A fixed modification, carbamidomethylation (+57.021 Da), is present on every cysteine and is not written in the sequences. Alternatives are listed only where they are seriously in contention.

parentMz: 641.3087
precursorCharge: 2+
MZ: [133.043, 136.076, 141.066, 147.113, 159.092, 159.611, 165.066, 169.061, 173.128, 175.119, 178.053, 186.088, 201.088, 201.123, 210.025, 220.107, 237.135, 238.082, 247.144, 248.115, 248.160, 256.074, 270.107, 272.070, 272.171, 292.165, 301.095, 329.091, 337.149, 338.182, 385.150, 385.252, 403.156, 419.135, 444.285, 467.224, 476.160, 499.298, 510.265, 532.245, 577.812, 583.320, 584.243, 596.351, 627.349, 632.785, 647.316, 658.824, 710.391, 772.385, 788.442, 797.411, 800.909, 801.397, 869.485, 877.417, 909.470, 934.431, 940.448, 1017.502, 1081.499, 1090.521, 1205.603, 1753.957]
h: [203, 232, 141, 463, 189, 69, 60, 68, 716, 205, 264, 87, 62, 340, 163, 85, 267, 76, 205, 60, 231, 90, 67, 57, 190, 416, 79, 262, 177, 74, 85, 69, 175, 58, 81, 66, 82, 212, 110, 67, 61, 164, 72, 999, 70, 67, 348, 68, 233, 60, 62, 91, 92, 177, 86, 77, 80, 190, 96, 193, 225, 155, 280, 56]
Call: TVFGTEPDM[Oxidation]IR (toss-up); or TVFGTEP[Oxidation]DMIR (long shot)
Marked peaks for the first candidate: a2 173.128 | y5 647.316 | b2 201.123 | y9 1081.499 | y1 175.119 | y9-CH4SO 1017.502 | y8 934.431 | y5-CH4SO 583.320 | y7 877.417

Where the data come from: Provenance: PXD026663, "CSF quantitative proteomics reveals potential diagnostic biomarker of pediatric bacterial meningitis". Sample source (organism): Homo sapiens. Conditions of this sample: material: cerebrospinal fluid. The digesting enzyme was trypsin. Note that the instrument was Q Exactive. These are deconvoluted peaks, so an ion of higher charge, the precursor included, can appear at its 1+ m/z.